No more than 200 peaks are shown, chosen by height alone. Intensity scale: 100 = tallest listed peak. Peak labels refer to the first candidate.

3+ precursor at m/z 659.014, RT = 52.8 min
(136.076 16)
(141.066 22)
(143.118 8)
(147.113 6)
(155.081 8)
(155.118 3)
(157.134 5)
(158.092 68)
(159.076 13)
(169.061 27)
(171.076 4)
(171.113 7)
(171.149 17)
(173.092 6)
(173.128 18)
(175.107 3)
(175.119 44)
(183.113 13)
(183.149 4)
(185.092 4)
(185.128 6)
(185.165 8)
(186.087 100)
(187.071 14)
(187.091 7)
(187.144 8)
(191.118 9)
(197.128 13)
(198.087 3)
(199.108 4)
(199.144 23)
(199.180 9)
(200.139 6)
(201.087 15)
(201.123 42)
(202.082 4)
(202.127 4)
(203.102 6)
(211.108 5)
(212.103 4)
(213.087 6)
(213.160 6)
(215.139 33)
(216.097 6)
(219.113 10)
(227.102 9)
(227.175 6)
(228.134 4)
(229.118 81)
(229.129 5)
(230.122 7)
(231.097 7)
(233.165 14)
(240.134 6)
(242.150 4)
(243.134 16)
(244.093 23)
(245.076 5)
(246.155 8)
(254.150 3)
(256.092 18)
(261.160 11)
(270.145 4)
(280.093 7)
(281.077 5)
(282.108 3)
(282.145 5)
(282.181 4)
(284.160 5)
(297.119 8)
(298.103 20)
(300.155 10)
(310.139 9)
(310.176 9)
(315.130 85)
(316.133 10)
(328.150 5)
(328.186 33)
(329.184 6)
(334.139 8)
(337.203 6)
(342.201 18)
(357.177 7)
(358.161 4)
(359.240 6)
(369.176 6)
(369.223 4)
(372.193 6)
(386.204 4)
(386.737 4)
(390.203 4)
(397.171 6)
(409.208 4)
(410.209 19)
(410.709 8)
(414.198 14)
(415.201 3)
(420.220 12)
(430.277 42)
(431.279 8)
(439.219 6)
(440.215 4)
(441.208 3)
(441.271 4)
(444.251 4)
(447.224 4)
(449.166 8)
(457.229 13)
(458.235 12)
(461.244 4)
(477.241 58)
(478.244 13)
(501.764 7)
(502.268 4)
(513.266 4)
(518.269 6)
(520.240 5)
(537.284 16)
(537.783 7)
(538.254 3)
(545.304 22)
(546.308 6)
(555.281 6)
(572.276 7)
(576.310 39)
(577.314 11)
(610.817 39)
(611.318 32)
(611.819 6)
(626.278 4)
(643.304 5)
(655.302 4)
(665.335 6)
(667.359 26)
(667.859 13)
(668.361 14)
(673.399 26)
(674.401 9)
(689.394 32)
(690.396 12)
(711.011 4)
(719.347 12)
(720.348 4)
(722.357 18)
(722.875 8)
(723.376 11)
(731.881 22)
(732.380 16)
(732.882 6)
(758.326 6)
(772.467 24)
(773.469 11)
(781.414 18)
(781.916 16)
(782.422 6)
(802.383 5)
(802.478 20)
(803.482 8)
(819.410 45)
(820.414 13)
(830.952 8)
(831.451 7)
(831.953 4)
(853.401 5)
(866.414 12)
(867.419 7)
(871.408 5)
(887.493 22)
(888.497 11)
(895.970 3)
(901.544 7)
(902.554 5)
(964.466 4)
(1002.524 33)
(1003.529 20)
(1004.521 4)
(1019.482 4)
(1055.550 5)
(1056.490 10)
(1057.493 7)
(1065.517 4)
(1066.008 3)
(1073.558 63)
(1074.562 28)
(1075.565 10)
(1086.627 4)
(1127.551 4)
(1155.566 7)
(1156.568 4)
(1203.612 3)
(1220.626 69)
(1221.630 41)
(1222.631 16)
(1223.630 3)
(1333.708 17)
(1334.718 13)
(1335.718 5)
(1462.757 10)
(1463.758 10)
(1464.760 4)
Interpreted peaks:
| m/z | ion |
|---|---|
| 175.119 | y1+ |
| 246.155 | y2+ |
| 359.240 | y3+ |
| 430.277 | y4+ |
| 545.304 | y5+ |
| 673.399 | y6+ |
| 337.203 | y6++ |
| 772.467 | y7+ |
| 386.737 | y7++ |
| 887.493 | y8+ |
| 444.251 | y8++ |
| 1002.524 | y9+ |
| 501.764 | y9++ |
| 1073.558 | y10+ |
| 537.284 | y10++ |
| 1220.626 | y11+ |
| 610.817 | y11++ |
| 1333.708 | y12+ |
| 667.359 | y12++ |
| 1462.757 | y13+ |
| 731.881 | y13++ |
| 781.414 | y14++ |
| 830.952 | y15++ |
| 186.087 | b2+ |
| 315.130 | b3+ |
| 414.198 | b4+ |
| 513.266 | b5+ |
| 229.129 | y2-NH3+ |
| 1055.550 | y10-H2O+ |
| 722.875 | y13-H2O++ |
| 169.061 | b2-NH3+ |
| 297.119 | b3-H2O+ |
| 298.103 | b3-NH3+ |
| 397.171 | b4-NH3+ |
| 158.092 | a2+ |
| 386.204 | a4+ |
| 157.134 | internal-AI-CO |
| 159.076 | internal-AD-CO |
| 171.149 | internal-VV-CO |
| 173.092 | internal-AE-CO |
| 185.128 | internal-AI |
| 187.071 | internal-AD |
| 191.118 | internal-FA-CO |
| 199.144 | internal-VV |
| 201.087 | internal-AE |
| 201.123 | internal-EV-CO |
| 211.108 | internal-EV-H2O |
| 215.139 | internal-EI-CO |
| 219.113 | internal-FA |
| 229.118 | internal-EV |
| 233.165 | internal-IF-CO |
| 243.134 | internal-EI |
| 261.160 | internal-IF |
| 282.145 | internal-AEV-H2O |
| 300.155 | internal-AEV |
| 310.176 | internal-EVV-H2O |
| 328.186 | internal-EVV |
| 334.139 | internal-FAD |
| 342.201 | internal-VEI |
| 372.193 | internal-EIF-H2O |
| 390.203 | internal-EIF |
| 441.271 | internal-VVEI |
| 447.224 | internal-IFAD |
| 449.166 | internal-FADD |
| 457.229 | internal-EVVE |
| 187.091 | b2+ isotope |
| 202.127 | internal-EV-CO isotope |
| 230.122 | internal-EV isotope |
| 316.133 | b3+ isotope |
| 415.201 | b4+ isotope |
| 431.279 | y4+ isotope |
| 502.268 | y9++ isotope |
| 537.783 | y10++ isotope |
| 546.308 | y5+ isotope |
| 611.318 | y11++ isotope |
| 611.819 | y11++ 2nd isotope |
| 667.859 | y12++ isotope |
| 668.361 | y12++ 2nd isotope |
| 674.401 | y6+ isotope |
| 723.376 | y13-H2O++ isotope |
| 732.380 | y13++ isotope |
| 732.882 | y13++ 2nd isotope |
| 773.469 | y7+ isotope |
| 781.916 | y14++ isotope |
| 782.422 | y14++ 2nd isotope |
| 831.451 | y15++ isotope |
| 831.953 | y15++ 2nd isotope |
| 888.497 | y8+ isotope |
| 1003.529 | y9+ isotope |
| 1074.562 | y10+ isotope |
| 1075.565 | y10+ 2nd isotope |
| 1221.630 | y11+ isotope |
| 1222.631 | y11+ 2nd isotope |
| 1223.630 | y11+ 3rd isotope |
| 1334.718 | y12+ isotope |
| 1335.718 | y12+ 2nd isotope |
| 1463.758 | y13+ isotope |
| 1464.760 | y13+ 2nd isotope |
Peptide call: NAEVVEIFADDVKDAIAR (prob. 99%)
Modifications: none | Theoretical neutral mass: 1974.0058 Da | Intensity explained: 66% | Bonds covered: 16 of 17 | Source protein: Phosphoglycerate mutase family protein (pspB_2, C7G5Y0) | Residues: 182-199 | Protein's organism: Roseburia intestinalis | Neutral mass: 1974.020 Da | Residues the ladder does not order: N1-A2

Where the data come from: The sample under study is from Roseburia intestinalis L1-82. enzyme=trypsin. Fragmentation by HCD; spectra measured on Q Exactive.